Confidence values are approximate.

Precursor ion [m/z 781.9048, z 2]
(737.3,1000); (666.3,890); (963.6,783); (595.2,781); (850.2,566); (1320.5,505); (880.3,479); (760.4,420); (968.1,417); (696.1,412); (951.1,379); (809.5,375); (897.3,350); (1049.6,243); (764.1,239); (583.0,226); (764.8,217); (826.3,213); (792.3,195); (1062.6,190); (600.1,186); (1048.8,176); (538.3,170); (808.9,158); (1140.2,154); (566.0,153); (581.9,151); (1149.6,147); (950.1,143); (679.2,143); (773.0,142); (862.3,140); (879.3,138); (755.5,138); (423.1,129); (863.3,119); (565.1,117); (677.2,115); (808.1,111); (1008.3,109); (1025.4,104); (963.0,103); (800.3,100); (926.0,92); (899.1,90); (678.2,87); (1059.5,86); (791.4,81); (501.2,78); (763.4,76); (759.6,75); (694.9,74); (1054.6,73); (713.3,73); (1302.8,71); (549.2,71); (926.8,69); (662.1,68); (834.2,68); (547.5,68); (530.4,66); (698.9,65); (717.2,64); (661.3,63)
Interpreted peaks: 423.1 is y3, 538.3 is y4, 595.2 is y5, 666.3 is y6, 737.3 is y7, 850.2 is y8, 963.6 is y9, 1062.6 is y10, 1149.6 is y11, 1320.5 is y13, 501.2 is b5, 600.1 is b6, 713.3 is b7, 826.3 is b8, 897.3 is b9, 968.1 is b10, 1025.4 is b11, 1140.2 is b12, 583.0 is b6-NH3, 808.1 is b8-H2O, 879.3 is b9-H2O, 880.3 is b9-NH3, 1008.3 is b11-NH3, 773.0 is precursor-H2O 2+
Call: NQGNSVLLAAGDTFR (99%)
Monoisotopic mass: 1561.7849 Da
Share of listed intensity explained: 58%
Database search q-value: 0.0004
From protein: Signal recognition particle receptor FtsY (ftsY, A0A2T5IAD9)
Taxon: Trichococcus patagoniensis
Neutral mass: 1561.795 Da

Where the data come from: Species sampled: Trichococcus patagoniensis. The proteins underwent trypsin digestion. Spectra from LTQ Orbitrap, fragmentation method CID. Expect fragment mass errors of up to 0.5 m/z.